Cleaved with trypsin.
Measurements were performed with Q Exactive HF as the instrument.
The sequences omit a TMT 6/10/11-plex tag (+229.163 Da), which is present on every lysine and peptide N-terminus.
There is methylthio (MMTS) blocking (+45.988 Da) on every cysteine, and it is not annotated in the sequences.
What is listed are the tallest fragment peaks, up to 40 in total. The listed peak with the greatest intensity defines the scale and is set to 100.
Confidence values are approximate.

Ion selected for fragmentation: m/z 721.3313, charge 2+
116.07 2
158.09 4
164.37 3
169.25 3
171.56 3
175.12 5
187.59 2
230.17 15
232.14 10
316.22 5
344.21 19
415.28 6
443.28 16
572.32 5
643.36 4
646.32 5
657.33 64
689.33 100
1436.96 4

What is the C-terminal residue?
R (arginine).

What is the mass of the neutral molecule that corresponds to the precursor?
Taking the proton mass 1.00728 off the m/z and then multiplying by 2 gives 1440.648 Da.

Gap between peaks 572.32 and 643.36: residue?
Here the gap is 71.04, a match for alanine (A) with its residue mass of 71.04.

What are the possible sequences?
1. NVEAM(+15.99)SGM(+15.99)EGR - confident

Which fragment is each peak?
689.33 (precursor-CH4SO++); 344.21 (b1); 443.28 (b2); 230.17 (whole tag); 232.14 (y2); 415.28 (a2); 572.32 (b3); 316.22 (a1); 175.12 (y1); 158.09 (y1-NH3); 643.36 (b4)

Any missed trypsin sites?
None present.

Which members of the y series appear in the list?
y1 and y2.

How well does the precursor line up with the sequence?
Error -4.1 ppm vs. calculated m/z 721.3343.